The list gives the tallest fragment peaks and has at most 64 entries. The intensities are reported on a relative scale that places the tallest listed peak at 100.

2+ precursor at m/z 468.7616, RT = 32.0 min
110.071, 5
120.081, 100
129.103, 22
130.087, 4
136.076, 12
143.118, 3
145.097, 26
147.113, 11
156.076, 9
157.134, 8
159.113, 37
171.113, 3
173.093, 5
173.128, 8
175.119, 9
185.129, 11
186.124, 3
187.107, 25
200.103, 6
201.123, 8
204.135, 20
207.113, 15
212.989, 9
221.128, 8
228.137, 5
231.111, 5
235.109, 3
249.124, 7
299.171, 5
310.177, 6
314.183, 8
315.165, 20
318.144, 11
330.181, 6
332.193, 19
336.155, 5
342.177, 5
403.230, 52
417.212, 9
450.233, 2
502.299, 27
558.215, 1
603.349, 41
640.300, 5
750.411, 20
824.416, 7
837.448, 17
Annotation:
- 120.08: immonium F
- 129.10: y1-H2O
- 130.09: y1-NH3
- 143.12: int VA-CO
- 147.11: y1
- 159.11: a2
- 171.11: int VA
- 173.13: int TV-CO
- 186.12: y2-H2O
- 187.11: b2
- 200.10: int AQ
- 201.12: int TV
- 204.14: y2
- 207.11: int SF-CO
- 221.13: int FT-CO
- 231.11: int FT-H2O
- 235.11: int SF
- 249.12: int FT
- 299.17: int VAQ
- 314.18: y3-H2O
- 315.17: y3-NH3
- 318.14: int SFT-H2O
- 332.19: y3
- 336.16: int SFT
- 403.23: y4
- 417.21: b4-H2O
- 502.30: y5
- 603.35: y6
- 750.41: y7
- 837.45: y8
Peptide: VSFTVAQGK
Confidence: 99%
Not ruled out: none found
PTMs: none; Elemental formula: C42H69N11O13; Error: +1.1 ppm; Cleavages seen: 8 of 8; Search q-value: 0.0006; Protein match: Cold shock protein CspG (L292_1702, S7WBF5); Species: Acinetobacter junii; Order taken from the database: none

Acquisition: The enzyme used for digestion was trypsin. Instrument: Q Exactive HF.